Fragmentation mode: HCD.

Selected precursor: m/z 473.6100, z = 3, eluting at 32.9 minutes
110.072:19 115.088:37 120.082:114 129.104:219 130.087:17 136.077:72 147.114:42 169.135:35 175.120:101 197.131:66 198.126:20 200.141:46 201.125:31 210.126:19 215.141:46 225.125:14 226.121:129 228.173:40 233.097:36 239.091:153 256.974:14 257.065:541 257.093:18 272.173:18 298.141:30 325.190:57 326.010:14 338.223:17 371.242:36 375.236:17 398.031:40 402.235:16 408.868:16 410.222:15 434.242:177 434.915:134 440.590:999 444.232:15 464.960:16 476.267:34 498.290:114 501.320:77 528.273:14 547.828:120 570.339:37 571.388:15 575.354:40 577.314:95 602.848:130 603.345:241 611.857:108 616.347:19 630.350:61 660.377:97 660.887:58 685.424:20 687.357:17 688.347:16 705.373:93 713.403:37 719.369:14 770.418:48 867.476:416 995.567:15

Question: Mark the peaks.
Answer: {"y1": 175.120, "y5": 501.320, "y6": 616.347, "y7": 713.403, "y8": 770.418, "y9": 867.476, "y9 2+": 434.242, "y10": 995.567, "y10 2+": 498.290, "y11 2+": 547.828, "y12 2+": 611.857, "y13 2+": 660.377, "y13 3+": 440.590, "b2": 197.131, "b3": 325.190, "y12-H2O 2+": 602.848, "y12-NH3 2+": 603.345, "a2": 169.135}

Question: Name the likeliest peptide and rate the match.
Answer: VPQVKPGPDGGVLR (prob. 99%)